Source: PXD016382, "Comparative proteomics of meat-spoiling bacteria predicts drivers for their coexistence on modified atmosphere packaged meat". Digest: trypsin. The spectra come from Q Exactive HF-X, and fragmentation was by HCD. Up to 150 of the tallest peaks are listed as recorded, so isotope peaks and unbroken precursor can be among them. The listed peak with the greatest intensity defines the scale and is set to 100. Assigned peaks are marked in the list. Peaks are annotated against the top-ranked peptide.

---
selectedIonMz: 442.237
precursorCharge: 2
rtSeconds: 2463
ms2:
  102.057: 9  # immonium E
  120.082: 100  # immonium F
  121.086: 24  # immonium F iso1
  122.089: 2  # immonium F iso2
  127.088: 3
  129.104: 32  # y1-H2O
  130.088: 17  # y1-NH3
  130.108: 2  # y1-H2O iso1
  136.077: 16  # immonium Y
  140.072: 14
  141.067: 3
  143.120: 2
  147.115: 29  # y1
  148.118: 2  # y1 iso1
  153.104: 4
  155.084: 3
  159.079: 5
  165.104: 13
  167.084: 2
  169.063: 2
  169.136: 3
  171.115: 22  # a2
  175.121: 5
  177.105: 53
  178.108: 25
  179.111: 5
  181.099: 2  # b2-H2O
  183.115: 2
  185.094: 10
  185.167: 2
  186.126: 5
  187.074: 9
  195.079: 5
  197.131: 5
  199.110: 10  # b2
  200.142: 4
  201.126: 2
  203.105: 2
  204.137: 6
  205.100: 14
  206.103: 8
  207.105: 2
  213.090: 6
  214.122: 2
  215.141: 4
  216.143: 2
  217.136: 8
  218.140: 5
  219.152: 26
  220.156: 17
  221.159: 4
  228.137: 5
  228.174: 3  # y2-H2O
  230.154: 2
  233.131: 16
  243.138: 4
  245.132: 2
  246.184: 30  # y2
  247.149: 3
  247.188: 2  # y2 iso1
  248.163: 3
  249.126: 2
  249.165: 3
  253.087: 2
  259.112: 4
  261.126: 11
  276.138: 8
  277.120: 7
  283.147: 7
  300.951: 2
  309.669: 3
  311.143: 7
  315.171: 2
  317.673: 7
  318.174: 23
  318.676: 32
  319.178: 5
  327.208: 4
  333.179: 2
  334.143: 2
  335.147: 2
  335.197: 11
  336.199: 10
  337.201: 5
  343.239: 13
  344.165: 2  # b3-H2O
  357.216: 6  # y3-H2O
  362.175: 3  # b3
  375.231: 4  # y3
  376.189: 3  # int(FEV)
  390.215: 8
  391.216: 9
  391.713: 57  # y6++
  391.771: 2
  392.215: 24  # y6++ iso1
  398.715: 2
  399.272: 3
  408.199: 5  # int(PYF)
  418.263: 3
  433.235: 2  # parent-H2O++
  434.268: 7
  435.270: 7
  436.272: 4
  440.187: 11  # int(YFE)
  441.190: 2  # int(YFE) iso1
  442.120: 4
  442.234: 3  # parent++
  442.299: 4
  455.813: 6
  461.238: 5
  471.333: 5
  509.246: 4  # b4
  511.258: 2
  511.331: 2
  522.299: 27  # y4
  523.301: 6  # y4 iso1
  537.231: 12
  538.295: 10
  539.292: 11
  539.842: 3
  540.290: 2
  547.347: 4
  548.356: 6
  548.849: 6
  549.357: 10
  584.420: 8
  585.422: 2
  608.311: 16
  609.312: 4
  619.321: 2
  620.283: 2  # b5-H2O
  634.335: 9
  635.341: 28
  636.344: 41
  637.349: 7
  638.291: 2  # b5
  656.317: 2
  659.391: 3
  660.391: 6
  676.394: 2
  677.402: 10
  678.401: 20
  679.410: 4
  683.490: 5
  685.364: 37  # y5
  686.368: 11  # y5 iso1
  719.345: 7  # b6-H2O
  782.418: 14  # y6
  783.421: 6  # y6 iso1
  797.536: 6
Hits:
* TPYFEVK (confidence 99%)
PTMs: none | Monoisotopic mass: 882.4487 Da | Share of listed intensity explained: 40% | Bond coverage: 6 of 6 | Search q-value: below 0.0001 | Precursor neutral mass: 882.459 Da | Stretches of unproven order: none
Apparently also in the isolation window: ETGELNVLKPVK [z=3] - 343.239: y3 | 471.333: y4 | 584.420: y5 | 683.490: y6 | 797.536: y7